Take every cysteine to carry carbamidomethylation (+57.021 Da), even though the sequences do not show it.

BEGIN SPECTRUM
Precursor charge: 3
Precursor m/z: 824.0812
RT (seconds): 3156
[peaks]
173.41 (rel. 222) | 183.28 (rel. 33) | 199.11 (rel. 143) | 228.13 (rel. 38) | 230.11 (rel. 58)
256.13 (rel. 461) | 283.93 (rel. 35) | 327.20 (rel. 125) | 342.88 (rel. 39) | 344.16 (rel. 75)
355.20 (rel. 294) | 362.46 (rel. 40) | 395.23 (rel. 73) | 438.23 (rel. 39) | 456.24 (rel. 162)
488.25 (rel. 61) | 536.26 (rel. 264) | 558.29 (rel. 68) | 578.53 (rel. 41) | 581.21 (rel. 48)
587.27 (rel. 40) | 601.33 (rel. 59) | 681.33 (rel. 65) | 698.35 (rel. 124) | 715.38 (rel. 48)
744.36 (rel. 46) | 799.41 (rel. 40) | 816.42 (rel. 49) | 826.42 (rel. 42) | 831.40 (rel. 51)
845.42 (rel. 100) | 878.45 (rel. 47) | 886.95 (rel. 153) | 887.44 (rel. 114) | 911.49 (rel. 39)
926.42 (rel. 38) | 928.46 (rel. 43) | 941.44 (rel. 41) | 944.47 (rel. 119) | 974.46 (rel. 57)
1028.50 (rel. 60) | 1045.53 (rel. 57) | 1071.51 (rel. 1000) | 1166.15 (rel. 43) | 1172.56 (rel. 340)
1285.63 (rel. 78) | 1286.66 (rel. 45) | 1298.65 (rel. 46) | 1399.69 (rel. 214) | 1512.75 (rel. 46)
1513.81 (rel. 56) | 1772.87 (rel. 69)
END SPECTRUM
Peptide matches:
#1 [Formyl]-LGGVTQNPYLNLTPETWYFTK	0.90
PTMs: formylation on the N-terminus
Calculated monoisotopic mass: 2469.2216 Da
Matched intensity: 76%
Cleavages seen: 15 of 20
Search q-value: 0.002
Taxon: Ferrimicrobium acidiphilum
Annotation: 199.11 b(2) | 228.13 a(3) | 230.11 int(TQ) | 256.13 b(3) | 327.20 a(4) | 344.16 int(TQN) | 355.20 b(4) | 395.23 y(3) | 438.23 b(5)-H2O | 456.24 b(5) | 488.25 int(NPYL) | 536.26 y(8)²⁺ | 558.29 y(4) | 601.33 int(PYLNL) | 681.33 b(7)-NH3 | 698.35 b(7) | 744.36 y(5) | 845.42 y(6) | 878.45 y(14)-NH3²⁺ | 886.95 y(14)²⁺ | 941.44 b(9)-NH3 | 974.46 y(7) | 1071.51 y(8) | 1172.56 y(9) | 1285.63 y(10) | 1298.65 b(12) | 1399.69 y(11) | 1512.75 y(12) | 1772.87 y(14)

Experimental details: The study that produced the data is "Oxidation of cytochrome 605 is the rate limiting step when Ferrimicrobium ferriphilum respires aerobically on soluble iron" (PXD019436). Species of origin: Ferrimicrobium acidiphilum DSM 19497. Conditions of this sample: strain: DSM 19497; material: cells. Proteolysis was carried out with trypsin. Tandem mass spectra were obtained on Orbitrap Fusion by means of HCD fragmentation.